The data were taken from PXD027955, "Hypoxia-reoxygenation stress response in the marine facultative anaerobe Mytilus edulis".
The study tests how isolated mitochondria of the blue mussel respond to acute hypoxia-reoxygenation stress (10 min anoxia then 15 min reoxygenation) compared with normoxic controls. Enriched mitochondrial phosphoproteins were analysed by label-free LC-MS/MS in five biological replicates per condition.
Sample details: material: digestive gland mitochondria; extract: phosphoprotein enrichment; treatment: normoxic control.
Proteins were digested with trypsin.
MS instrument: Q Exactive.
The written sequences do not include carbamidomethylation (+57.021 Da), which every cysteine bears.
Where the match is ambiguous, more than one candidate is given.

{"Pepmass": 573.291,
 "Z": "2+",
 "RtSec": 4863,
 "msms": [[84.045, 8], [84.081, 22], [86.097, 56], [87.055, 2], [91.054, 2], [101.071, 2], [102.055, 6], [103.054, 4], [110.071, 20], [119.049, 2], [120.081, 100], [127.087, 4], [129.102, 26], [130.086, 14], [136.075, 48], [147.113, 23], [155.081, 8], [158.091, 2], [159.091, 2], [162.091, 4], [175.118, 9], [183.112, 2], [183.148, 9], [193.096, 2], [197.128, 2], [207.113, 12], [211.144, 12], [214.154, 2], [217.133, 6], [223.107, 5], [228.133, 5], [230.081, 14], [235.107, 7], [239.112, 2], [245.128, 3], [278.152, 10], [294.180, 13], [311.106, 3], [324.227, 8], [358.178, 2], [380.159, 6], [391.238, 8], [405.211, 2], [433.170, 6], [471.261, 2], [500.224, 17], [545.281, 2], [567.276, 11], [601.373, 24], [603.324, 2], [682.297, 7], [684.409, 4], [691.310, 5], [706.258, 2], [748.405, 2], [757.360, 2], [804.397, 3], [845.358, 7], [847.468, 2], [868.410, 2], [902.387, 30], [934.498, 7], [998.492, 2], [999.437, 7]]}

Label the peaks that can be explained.
ion	m/z
imm K-17	84.081
imm L/I	86.097
imm F	120.081
y1-18	129.102
y1-17	130.086
imm Y	136.075
y1	147.113
internal PI-28	183.148
a2	207.113
internal PI	211.144
b2	235.107
y2	278.152
internal YM(+15.99)	311.106
internal PII	324.227
internal M(+15.99)PI	358.178
b3-18	380.159
y3	391.238
internal M(+15.99)PII	471.261
y5	601.373
y6-64	684.409
y6	748.405
y7-64	847.468
y8-64	934.498
y8	998.492

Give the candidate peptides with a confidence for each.
FSYM(+15.99)PIIMK
Estimated confidence: 99%
Alternatives: none
Probably co-isolated: FPGYDGSEFK, charge 2, m/z 573.76; its peaks: b2 245.128, y2 294.180, y5 567.276, y6 682.297, y7 845.358, y8 902.387, y9 999.437